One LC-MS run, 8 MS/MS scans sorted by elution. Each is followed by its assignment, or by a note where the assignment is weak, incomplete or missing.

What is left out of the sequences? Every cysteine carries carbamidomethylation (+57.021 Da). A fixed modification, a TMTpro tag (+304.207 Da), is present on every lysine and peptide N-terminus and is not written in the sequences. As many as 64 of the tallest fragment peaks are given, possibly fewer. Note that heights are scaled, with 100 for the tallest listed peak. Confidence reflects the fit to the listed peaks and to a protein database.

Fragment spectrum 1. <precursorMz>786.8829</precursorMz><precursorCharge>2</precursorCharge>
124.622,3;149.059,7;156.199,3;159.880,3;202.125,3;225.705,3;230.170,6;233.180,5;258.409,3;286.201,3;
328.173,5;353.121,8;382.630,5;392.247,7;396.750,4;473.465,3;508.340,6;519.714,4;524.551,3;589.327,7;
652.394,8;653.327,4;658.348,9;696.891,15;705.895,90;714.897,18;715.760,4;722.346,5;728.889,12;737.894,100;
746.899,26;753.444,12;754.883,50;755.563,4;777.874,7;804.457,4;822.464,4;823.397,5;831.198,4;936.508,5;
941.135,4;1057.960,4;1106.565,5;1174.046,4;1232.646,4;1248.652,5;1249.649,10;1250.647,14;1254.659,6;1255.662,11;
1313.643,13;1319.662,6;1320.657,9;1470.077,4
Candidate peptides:
- SM(ox)NS(ph)TGSGK (98%)
Fragment ions:
124.622,3 (?);149.059,7 (?);156.199,3 (?);159.880,3 (?);202.125,3 (?);225.705,3 (?);230.170,6 (?);233.180,5 (?);258.409,3 (?);286.201,3 (?);
328.173,5 (?);353.121,8 (?);382.630,5 (?);392.247,7 (b1);396.750,4 (?);473.465,3 (?);508.340,6 (y2);519.714,4 (?);524.551,3 (?);589.327,7 (b3-CH4SO);
652.394,8 (y4);653.327,4 (b3);658.348,9 (?);696.891,15 (?);705.895,90 (?);714.897,18 (?);715.760,4 (?);722.346,5 (b4-H3PO4);728.889,12 (?);737.894,100 (p-H3PO4++);
746.899,26 (?);753.444,12 (y5);754.883,50 (p-CH4SO++);755.563,4 (?);777.874,7 (p-H2O++);804.457,4 (?);822.464,4 (y6-H3PO4);823.397,5 (b5-H3PO4);831.198,4 (?);936.508,5 (y7-H3PO4);
941.135,4 (?);1057.960,4 (?);1106.565,5 (?);1174.046,4 (?);1232.646,4 (?);1248.652,5 (?);1249.649,10 (?);1250.647,14 (?);1254.659,6 (?);1255.662,11 (?);
1313.643,13 (?);1319.662,6 (?);1320.657,9 (?);1470.077,4 (?)

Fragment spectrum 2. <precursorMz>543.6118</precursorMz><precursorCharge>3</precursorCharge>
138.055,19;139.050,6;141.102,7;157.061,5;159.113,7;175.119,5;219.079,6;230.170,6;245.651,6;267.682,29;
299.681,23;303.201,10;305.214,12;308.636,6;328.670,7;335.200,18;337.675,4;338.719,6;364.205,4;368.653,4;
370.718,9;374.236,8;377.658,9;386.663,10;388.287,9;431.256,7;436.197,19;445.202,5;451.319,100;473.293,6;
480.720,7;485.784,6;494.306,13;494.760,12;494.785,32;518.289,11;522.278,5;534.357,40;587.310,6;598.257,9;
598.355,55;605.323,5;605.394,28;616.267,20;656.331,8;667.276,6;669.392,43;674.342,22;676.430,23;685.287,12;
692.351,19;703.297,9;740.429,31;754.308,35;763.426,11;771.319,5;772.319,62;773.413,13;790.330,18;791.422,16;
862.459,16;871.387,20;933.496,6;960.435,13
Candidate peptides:
- S(ph)GSSSVAAM(ox)K (98%)
Fragment ions:
138.055,19 (?);139.050,6 (?);141.102,7 (?);157.061,5 (?);159.113,7 (?);175.119,5 (?);219.079,6 (int AM(ox));230.170,6 (?);245.651,6 (?);267.682,29 (y2-CH4SO++);
299.681,23 (y2++);303.201,10 (y3-CH4SO++);305.214,12 (tag ion);308.636,6 (?);328.670,7 (?);335.200,18 (y3++);337.675,4 (?);338.719,6 (y4-CH4SO++);364.205,4 (?);368.653,4 (?);
370.718,9 (y4++);374.236,8 (?);377.658,9 (?);386.663,10 (?);388.287,9 (?);431.256,7 (b2-H3PO4);436.197,19 (?);445.202,5 (?);451.319,100 (y1);473.293,6 (?);
480.720,7 (?);485.784,6 (?);494.306,13 (?);494.760,12 (?);494.785,32 (?);518.289,11 (b3-H3PO4);522.278,5 (p-CH4SO+++);534.357,40 (y2-CH4SO);587.310,6 (?);598.257,9 (b3-H2O);
598.355,55 (y2);605.323,5 (b4-H3PO4);605.394,28 (y3-CH4SO);616.267,20 (b3);656.331,8 (?);667.276,6 (?);669.392,43 (y3);674.342,22 (?);676.430,23 (y4-CH4SO);685.287,12 (b4-H2O);
692.351,19 (b5-H3PO4);703.297,9 (b4);740.429,31 (y4);754.308,35 (?);763.426,11 (?);771.319,5 (?);772.319,62 (b5-H2O);773.413,13 (?);790.330,18 (b5);791.422,16 (b6-H3PO4);
862.459,16 (b7-H3PO4);871.387,20 (b6-H2O);933.496,6 (b8-H3PO4);960.435,13 (b7)

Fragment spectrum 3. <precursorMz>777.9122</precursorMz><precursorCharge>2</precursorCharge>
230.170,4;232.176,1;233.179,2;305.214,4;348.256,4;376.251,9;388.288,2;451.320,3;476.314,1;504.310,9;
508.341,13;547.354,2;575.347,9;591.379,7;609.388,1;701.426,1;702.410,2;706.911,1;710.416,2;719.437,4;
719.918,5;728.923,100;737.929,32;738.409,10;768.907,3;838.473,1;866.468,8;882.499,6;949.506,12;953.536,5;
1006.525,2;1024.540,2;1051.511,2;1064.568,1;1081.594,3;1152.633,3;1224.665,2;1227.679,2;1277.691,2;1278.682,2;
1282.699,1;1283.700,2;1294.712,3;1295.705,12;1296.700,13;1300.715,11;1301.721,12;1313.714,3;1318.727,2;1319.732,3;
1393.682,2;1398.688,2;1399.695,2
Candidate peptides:
- AQAYQT(ph)GK (99%)
Fragment ions:
230.170,4 (?);232.176,1 (?);233.179,2 (?);305.214,4 (tag ion);348.256,4 (a1);376.251,9 (b1);388.288,2 (?);451.320,3 (y1);476.314,1 (a2);504.310,9 (b2);
508.341,13 (y2);547.354,2 (a3);575.347,9 (b3);591.379,7 (y3-H3PO4);609.388,1 (?);701.426,1 (?);702.410,2 (?);706.911,1 (?);710.416,2 (a4);719.437,4 (y4-H3PO4);
719.918,5 (?);728.923,100 (p-H3PO4++);737.929,32 (?);738.409,10 (b4);768.907,3 (p-H2O++);838.473,1 (a5);866.468,8 (b5);882.499,6 (y5-H3PO4);949.506,12 (b6-H3PO4);953.536,5 (y6-H3PO4);
1006.525,2 (b7-H3PO4);1024.540,2 (?);1051.511,2 (y6);1064.568,1 (?);1081.594,3 (y7-H3PO4);1152.633,3 (?);1224.665,2 (?);1227.679,2 (?);1277.691,2 (?);1278.682,2 (?);
1282.699,1 (?);1283.700,2 (?);1294.712,3 (?);1295.705,12 (?);1296.700,13 (?);1300.715,11 (?);1301.721,12 (?);1313.714,3 (?);1318.727,2 (?);1319.732,3 (?);
1393.682,2 (?);1398.688,2 (?);1399.695,2 (?)

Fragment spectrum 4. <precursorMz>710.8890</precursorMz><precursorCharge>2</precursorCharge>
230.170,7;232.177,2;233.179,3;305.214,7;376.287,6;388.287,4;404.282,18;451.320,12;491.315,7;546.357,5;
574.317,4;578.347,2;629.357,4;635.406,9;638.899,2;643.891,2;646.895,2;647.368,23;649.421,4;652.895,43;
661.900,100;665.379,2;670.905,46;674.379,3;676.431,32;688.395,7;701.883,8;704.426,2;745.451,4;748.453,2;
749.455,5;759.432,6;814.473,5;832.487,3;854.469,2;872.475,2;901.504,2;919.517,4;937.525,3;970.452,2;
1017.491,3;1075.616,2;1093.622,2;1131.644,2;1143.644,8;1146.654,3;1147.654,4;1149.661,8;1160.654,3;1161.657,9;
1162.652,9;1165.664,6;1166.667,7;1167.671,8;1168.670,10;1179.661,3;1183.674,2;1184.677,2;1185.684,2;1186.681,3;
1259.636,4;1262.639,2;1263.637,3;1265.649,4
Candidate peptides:
- VSSS(ph)PQK (95%)
Fragment ions:
230.170,7 (?);232.177,2 (?);233.179,3 (?);305.214,7 (tag ion);376.287,6 (a1);388.287,4 (?);404.282,18 (b1);451.320,12 (y1);491.315,7 (b2);546.357,5 (?);
574.317,4 (?);578.347,2 (b3);629.357,4 (?);635.406,9 (?);638.899,2 (?);643.891,2 (?);646.895,2 (?);647.368,23 (b4-H3PO4);649.421,4 (?);652.895,43 (?);
661.900,100 (p-H3PO4++);665.379,2 (?);670.905,46 (?);674.379,3 (?);676.431,32 (y3);688.395,7 (?);701.883,8 (p-H2O++);704.426,2 (?);745.451,4 (y4-H3PO4);748.453,2 (?);
749.455,5 (?);759.432,6 (?);814.473,5 (?);832.487,3 (y5-H3PO4);854.469,2 (?);872.475,2 (b6-H3PO4);901.504,2 (?);919.517,4 (y6-H3PO4);937.525,3 (?);970.452,2 (b6);
1017.491,3 (y6);1075.616,2 (?);1093.622,2 (?);1131.644,2 (?);1143.644,8 (?);1146.654,3 (?);1147.654,4 (?);1149.661,8 (?);1160.654,3 (?);1161.657,9 (?);
1162.652,9 (?);1165.664,6 (?);1166.667,7 (?);1167.671,8 (?);1168.670,10 (?);1179.661,3 (?);1183.674,2 (?);1184.677,2 (?);1185.684,2 (?);1186.681,3 (?);
1259.636,4 (?);1262.639,2 (?);1263.637,3 (?);1265.649,4 (?)

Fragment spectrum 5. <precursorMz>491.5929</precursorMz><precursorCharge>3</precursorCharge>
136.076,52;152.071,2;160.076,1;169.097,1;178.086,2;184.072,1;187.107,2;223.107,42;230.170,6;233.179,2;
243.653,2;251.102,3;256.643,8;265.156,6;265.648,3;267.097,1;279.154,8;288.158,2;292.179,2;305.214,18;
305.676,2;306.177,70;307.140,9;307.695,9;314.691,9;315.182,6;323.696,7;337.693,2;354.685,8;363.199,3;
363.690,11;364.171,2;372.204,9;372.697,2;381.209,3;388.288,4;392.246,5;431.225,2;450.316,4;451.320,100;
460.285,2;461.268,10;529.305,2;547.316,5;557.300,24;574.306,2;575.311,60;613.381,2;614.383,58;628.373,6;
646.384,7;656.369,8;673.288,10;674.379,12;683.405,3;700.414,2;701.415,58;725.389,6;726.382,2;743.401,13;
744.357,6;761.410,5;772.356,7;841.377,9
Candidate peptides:
- SS(ph)NVSYK (98%)
Fragment ions:
136.076,52 (Y immonium);152.071,2 (?);160.076,1 (?);169.097,1 (int VS-H2O);178.086,2 (?);184.072,1 (?);187.107,2 (int VS);223.107,42 (int SY-CO);230.170,6 (?);233.179,2 (?);
243.653,2 (?);251.102,3 (int SY);256.643,8 (?);265.156,6 (?);265.648,3 (?);267.097,1 (?);279.154,8 (?);288.158,2 (?);292.179,2 (?);305.214,18 (tag ion);
305.676,2 (?);306.177,70 (?);307.140,9 (?);307.695,9 (y2++);314.691,9 (?);315.182,6 (?);323.696,7 (?);337.693,2 (?);354.685,8 (?);363.199,3 (?);
363.690,11 (?);364.171,2 (?);372.204,9 (?);372.697,2 (?);381.209,3 (?);388.288,4 (?);392.246,5 (b1);431.225,2 (?);450.316,4 (?);451.320,100 (y1);
460.285,2 (?);461.268,10 (b2-H3PO4);529.305,2 (?);547.316,5 (?);557.300,24 (?);574.306,2 (?);575.311,60 (b3-H3PO4);613.381,2 (?);614.383,58 (y2);628.373,6 (?);
646.384,7 (?);656.369,8 (?);673.288,10 (b3);674.379,12 (b4-H3PO4);683.405,3 (y3-H2O);700.414,2 (?);701.415,58 (y3);725.389,6 (?);726.382,2 (?);743.401,13 (?);
744.357,6 (a4);761.410,5 (b5-H3PO4);772.356,7 (b4);841.377,9 (b5-H2O)

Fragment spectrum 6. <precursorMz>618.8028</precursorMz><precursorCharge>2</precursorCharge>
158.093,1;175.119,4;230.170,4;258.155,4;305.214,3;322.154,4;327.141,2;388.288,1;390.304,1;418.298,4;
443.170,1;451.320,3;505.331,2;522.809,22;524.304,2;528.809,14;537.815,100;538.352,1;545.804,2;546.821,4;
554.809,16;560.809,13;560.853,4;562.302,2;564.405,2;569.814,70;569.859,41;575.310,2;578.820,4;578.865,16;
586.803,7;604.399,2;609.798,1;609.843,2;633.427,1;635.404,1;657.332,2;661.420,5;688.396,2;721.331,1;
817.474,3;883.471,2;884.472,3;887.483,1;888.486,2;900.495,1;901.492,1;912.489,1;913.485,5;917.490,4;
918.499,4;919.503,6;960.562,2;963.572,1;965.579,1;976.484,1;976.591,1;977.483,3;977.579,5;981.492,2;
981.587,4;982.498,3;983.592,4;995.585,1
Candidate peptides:
- LSVGSS(ph)M(ox)R (55%)
- LSVGS(ph)SM(ox)R (45%)
Fragment ions (top candidate):
158.093,1 (y1-NH3);175.119,4 (y1);230.170,4 (?);258.155,4 (y2-CH4SO);305.214,3 (tag ion);322.154,4 (y2);327.141,2 (?);388.288,1 (?);390.304,1 (a1);418.298,4 (b1);
443.170,1 (?);451.320,3 (?);505.331,2 (b2);522.809,22 (?);524.304,2 (?);528.809,14 (?);537.815,100 (?);538.352,1 (?);545.804,2 (?);546.821,4 (?);
554.809,16 (?);560.809,13 (?);560.853,4 (?);562.302,2 (?);564.405,2 (?);569.814,70 (p-H3PO4++);569.859,41 (?);575.310,2 (?);578.820,4 (?);578.865,16 (?);
586.803,7 (p-CH4SO++);604.399,2 (b3);609.798,1 (p-H2O++);609.843,2 (?);633.427,1 (a4);635.404,1 (?);657.332,2 (?);661.420,5 (b4);688.396,2 (?);721.331,1 (y7-H3PO4);
817.474,3 (b6-H3PO4);883.471,2 (?);884.472,3 (?);887.483,1 (?);888.486,2 (?);900.495,1 (?);901.492,1 (?);912.489,1 (?);913.485,5 (?);917.490,4 (?);
918.499,4 (?);919.503,6 (?);960.562,2 (?);963.572,1 (?);965.579,1 (?);976.484,1 (?);976.591,1 (?);977.483,3 (?);977.579,5 (?);981.492,2 (?);
981.587,4 (?);982.498,3 (?);983.592,4 (?);995.585,1 (?)

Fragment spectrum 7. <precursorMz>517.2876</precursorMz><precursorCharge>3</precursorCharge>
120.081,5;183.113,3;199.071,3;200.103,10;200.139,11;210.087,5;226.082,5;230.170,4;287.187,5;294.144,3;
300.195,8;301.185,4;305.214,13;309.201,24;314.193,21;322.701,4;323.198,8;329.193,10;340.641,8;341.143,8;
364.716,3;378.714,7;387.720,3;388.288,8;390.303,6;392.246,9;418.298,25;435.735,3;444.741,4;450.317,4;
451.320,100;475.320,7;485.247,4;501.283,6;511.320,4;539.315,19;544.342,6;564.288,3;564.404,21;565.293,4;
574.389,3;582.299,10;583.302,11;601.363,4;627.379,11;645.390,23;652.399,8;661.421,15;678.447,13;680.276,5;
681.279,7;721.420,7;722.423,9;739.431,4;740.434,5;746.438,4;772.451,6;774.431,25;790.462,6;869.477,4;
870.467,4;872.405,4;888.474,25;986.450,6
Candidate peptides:
- IGS(ph)TENLK (90%)
- IGST(ph)ENLK (5%)
Fragment ions (top candidate):
120.081,5 (?);183.113,3 (?);199.071,3 (?);200.103,10 (?);200.139,11 (?);210.087,5 (?);226.082,5 (?);230.170,4 (?);287.187,5 (?);294.144,3 (?);
300.195,8 (?);301.185,4 (?);305.214,13 (tag ion);309.201,24 (?);314.193,21 (?);322.701,4 (?);323.198,8 (?);329.193,10 (?);340.641,8 (?);341.143,8 (?);
364.716,3 (?);378.714,7 (?);387.720,3 (?);388.288,8 (?);390.303,6 (a1);392.246,9 (?);418.298,25 (b1);435.735,3 (?);444.741,4 (?);450.317,4 (?);
451.320,100 (y1);475.320,7 (b2);485.247,4 (?);501.283,6 (?);511.320,4 (?);539.315,19 (?);544.342,6 (b3-H3PO4);564.288,3 (?);564.404,21 (y2);565.293,4 (?);
574.389,3 (?);582.299,10 (?);583.302,11 (?);601.363,4 (?);627.379,11 (?);645.390,23 (b4-H3PO4);652.399,8 (?);661.421,15 (y3-NH3);678.447,13 (y3);680.276,5 (?);
681.279,7 (?);721.420,7 (?);722.423,9 (?);739.431,4 (?);740.434,5 (?);746.438,4 (?);772.451,6 (?);774.431,25 (b5-H3PO4);790.462,6 (y4-NH3);869.477,4 (?);
870.467,4 (?);872.405,4 (b5);888.474,25 (b6-H3PO4);986.450,6 (b6)

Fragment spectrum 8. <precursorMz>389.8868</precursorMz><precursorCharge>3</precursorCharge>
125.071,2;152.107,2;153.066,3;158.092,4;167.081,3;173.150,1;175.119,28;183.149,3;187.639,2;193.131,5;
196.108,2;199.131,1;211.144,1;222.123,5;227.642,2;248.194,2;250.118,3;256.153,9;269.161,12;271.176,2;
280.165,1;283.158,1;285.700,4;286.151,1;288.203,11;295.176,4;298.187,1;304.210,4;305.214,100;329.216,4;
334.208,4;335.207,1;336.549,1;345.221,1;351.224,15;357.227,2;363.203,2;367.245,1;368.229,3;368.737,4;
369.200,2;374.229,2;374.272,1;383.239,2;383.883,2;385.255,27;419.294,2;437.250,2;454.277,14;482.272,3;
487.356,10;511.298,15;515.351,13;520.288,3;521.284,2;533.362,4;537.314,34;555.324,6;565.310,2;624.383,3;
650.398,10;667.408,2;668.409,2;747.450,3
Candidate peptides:
- PLT(ph)SPLR (80%)
Fragment ions:
125.071,2 (?);152.107,2 (?);153.066,3 (?);158.092,4 (y1-NH3);167.081,3 (?);173.150,1 (?);175.119,28 (y1);183.149,3 (?);187.639,2 (?);193.131,5 (y3++);
196.108,2 (?);199.131,1 (?);211.144,1 (?);222.123,5 (?);227.642,2 (y4-H2O++);248.194,2 (?);250.118,3 (?);256.153,9 (?);269.161,12 (?);271.176,2 (y2-NH3);
280.165,1 (?);283.158,1 (?);285.700,4 (?);286.151,1 (?);288.203,11 (y2);295.176,4 (?);298.187,1 (?);304.210,4 (?);305.214,100 (tag ion);329.216,4 (?);
334.208,4 (?);335.207,1 (?);336.549,1 (?);345.221,1 (?);351.224,15 (?);357.227,2 (p-H3PO4+++);363.203,2 (?);367.245,1 (y3-H2O);368.229,3 (y3-NH3);368.737,4 (?);
369.200,2 (?);374.229,2 (?);374.272,1 (a1);383.239,2 (?);383.883,2 (p-H2O+++);385.255,27 (y3);419.294,2 (?);437.250,2 (?);454.277,14 (y4-H2O);482.272,3 (?);
487.356,10 (a2);511.298,15 (?);515.351,13 (b2);520.288,3 (?);521.284,2 (?);533.362,4 (?);537.314,34 (?);555.324,6 (y5-H3PO4);565.310,2 (?);624.383,3 (?);
650.398,10 (?);667.408,2 (?);668.409,2 (y6-H3PO4);747.450,3 (?)

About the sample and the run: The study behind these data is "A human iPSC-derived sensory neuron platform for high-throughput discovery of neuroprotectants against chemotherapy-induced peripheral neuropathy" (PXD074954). Sample: Homo sapiens. Experimental condition: run type: fraction series; extract: Fe-NTA phosphopeptide enrichment; fraction: 12. The enzyme used for digestion was trypsin. Instrument and fragmentation method: Orbitrap Ascend, HCD.